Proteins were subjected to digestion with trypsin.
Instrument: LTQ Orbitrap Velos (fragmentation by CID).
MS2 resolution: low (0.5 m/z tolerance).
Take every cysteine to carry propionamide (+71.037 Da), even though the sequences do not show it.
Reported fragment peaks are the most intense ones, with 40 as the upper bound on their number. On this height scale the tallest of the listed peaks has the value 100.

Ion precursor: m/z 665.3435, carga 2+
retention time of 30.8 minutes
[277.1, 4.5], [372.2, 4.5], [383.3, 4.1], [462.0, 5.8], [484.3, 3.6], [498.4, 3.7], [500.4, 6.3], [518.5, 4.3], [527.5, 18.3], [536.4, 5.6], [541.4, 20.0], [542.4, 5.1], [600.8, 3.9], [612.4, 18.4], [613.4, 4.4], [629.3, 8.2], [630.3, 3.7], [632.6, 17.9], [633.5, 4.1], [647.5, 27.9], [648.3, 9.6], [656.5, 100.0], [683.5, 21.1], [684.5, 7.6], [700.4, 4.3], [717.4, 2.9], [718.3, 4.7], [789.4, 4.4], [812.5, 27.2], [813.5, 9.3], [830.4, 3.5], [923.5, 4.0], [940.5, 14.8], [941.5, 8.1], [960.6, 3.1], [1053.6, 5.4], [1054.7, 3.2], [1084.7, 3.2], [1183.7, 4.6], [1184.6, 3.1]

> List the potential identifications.
EFLQEAAGTHVK
ID confidence: secure

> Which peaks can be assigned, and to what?
y3	383.3
y4	484.3
y5	541.4
y6	612.4
y7	683.5
y8	812.5
y9	940.5
y10	1053.6
y10²⁺	527.5
y11²⁺	600.8
b2	277.1
b6	718.3
b7	789.4
b10	1084.7
y9-NH3	923.5
b3-H2O	372.2
b4-H2O	500.4
b5-H2O	629.3
b6-H2O	700.4
parent-H2O²⁺	656.5
y5 13C	542.4
y6 13C	613.4
y7 13C	684.5
y8 13C	813.5
y9 13C	941.5
y10 13C	1054.7

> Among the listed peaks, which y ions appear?
y3, y4, y5, y6, y7, y8, y9, y10 and y11.

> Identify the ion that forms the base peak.
At m/z 656.5 the ion is parent-H2O²⁺, which denotes the whole peptide after loss of water.

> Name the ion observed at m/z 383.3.
Ion y3 is the peak at m/z 383.3: the last 3 residues (HVK), charge 1+.

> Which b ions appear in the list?
b2, b6, b7 and b10.